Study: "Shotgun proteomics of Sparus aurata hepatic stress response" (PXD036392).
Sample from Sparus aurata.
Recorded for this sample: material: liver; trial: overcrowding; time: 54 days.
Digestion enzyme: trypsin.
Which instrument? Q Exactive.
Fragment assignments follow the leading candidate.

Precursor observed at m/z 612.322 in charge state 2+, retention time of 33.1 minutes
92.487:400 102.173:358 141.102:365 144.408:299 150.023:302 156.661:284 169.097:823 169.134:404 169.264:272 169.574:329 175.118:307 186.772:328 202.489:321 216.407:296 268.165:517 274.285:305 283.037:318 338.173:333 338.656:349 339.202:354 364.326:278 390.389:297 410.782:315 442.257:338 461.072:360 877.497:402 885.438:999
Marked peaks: 141.102 is a2; 169.097 is b2; 175.118 is y1; 268.165 is b3; 339.202 is b4; 885.438 is y7
Shortlist: {"APVAPNEEQLR": "90%"}
Elemental formula: C52H86N16O18
Theoretical neutral mass: 1222.6306 Da
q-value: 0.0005
Measured neutral mass: 1222.629 Da
Stretches of unproven order: A1-P2, P5-L10